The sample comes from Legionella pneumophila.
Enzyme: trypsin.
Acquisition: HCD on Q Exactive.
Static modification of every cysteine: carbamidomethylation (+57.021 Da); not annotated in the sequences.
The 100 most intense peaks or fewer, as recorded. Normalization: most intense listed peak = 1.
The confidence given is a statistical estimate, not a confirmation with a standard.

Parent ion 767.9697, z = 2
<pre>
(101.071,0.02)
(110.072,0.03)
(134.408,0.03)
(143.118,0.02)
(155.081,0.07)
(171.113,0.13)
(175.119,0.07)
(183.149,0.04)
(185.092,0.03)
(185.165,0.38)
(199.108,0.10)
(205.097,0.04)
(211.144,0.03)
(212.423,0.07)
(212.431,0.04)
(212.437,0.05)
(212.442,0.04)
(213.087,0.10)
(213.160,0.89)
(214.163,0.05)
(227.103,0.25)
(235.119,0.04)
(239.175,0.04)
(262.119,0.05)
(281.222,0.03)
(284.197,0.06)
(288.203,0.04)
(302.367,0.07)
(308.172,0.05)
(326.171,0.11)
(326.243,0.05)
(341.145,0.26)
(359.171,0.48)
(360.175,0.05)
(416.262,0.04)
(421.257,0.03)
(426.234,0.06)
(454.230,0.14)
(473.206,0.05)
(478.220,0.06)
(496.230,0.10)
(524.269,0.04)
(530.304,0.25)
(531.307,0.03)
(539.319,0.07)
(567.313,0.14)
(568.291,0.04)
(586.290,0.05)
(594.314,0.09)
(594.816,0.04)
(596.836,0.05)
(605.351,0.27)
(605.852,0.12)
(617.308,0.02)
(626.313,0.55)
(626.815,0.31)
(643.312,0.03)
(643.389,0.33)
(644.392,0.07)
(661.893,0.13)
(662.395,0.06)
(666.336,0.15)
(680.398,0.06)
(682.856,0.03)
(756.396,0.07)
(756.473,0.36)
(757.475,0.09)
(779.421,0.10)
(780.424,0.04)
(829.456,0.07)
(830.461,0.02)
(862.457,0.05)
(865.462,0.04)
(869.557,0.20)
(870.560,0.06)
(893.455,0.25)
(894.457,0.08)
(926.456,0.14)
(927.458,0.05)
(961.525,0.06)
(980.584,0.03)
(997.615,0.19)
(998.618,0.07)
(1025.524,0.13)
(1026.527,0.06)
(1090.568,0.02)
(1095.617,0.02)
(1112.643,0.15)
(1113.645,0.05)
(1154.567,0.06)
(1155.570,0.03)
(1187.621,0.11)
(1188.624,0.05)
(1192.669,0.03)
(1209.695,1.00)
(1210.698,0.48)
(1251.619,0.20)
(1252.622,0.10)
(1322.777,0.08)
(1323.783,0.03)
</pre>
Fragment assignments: y10 = 1209.70, b2 = 213.16, y10 M+1 = 1210.70, a2 = 185.17, y6 = 756.47, y5 = 643.39, y10^2 = 605.35, internal PDQ = 341.15, y4 = 530.30, y7 = 869.56, y8 = 997.62, y9 = 1112.64, internal IPDQ = 454.23, internal PDQLL = 567.31, y11^2 = 661.89, y10^2 M+1 = 605.85, internal IPD = 326.17, internal PD = 213.09, y6 M+1 = 757.48, y11 = 1322.78, y5 M+1 = 644.39, y1 = 175.12, y8 M+1 = 998.62, internal PDQLLI = 680.40, y11^2 M+1 = 662.40, y7 M+1 = 870.56, y9 M+1 = 1113.65, b3 = 326.24, b2 M+1 = 214.16, y10-NH3^2 = 596.84, internal IP-CO = 183.15, y3 = 416.26, y2 = 288.20, y11 M+1 = 1323.78, y10-NH3 = 1192.67, y4 M+1 = 531.31, internal IP = 211.14, internal PD-CO = 185.09, y8-NH3 = 980.58, Q immonium = 101.07, y9-NH3 = 1095.62
Ranking: {"LVIPDQLLINQLR": 0.99}
Precursor mass error: +0.4 ppm
Share of listed intensity explained: 56%
Backbone bonds with an ion: 11 of 12
From protein: Adenosine monophosphate-protein hydrolase SidD (sidD, Q5ZSQ2)
Protein's organism: Legionella pneumophila
Neutral mass: 1533.925 Da